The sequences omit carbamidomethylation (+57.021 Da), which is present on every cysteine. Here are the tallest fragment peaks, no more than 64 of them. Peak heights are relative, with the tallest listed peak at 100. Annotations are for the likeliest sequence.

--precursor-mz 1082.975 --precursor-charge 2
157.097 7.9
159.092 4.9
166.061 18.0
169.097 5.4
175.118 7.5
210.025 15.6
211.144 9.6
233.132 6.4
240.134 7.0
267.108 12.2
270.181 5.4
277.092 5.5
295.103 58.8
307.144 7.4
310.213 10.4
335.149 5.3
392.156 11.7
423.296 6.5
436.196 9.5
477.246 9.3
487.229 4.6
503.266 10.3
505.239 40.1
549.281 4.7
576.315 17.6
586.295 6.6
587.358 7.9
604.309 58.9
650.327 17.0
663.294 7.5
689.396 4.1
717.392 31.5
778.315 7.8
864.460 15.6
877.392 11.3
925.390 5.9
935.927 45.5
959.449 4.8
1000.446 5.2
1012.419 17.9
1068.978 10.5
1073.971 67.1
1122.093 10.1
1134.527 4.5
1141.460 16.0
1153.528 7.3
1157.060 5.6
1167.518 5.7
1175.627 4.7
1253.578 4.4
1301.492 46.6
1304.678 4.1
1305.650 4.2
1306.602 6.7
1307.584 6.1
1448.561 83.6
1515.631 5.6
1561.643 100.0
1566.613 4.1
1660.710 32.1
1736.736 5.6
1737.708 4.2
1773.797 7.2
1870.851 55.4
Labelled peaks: 175.12: y1 +R, 335.15: y2 +C, 436.20: y3 +T, 549.28: y4 +L, 650.33: y5 +T, 925.39: y7 +CD, 1012.42: y8 +S, 1141.46: y9 +E, 1301.49: y10 +C, 1448.56: y11 +F, 1561.64: y12 +L, 1660.71: y13 +V, 1773.80: y14 +L, 1870.85: y15 +P, 935.93: y15^2, 1000.45: y16^2 +E, 166.06: b1 +[Formyl]-H, 295.10: b2 +E, 392.16: b3 +P, 505.24: b4 +L, 604.31: b5 +V, 717.39: b6 +L, 864.46: b7 +F, 1153.53: b9 +CE, 1515.63: b12 +SCD, 277.09: b2-18, 487.23: b4-18, 586.30: b5-18, 267.11: a2, 477.25: a4, 576.32: a5, 689.40: a6, 1073.97: precursor-18^2, 211.14: internal-PL, 310.21: internal-PLV, 423.30: internal-PLVL
Candidate: [Formyl]-HEPLVLFCESCDTLTCR
Est. probability: 0.90
Next best: none
Calculated mass: 2163.9387 Da
Intensity explained: 82%
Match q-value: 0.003
Protein match: Transcription intermediary factor 1-beta (TRIM28, Q13263)
Position in protein: 214-230
Organism: Homo sapiens
Residues whose order the peaks leave open: C11-D12

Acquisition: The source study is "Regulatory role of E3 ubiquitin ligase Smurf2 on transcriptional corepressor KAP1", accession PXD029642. The sample originates from Homo sapiens. Sample details: strain: HEK293T; material: cells; genotype: FLAG-KAP1 overexpression. Enzymatic digestion was performed using trypsin. Fragmentation: HCD; instrument: Q Exactive.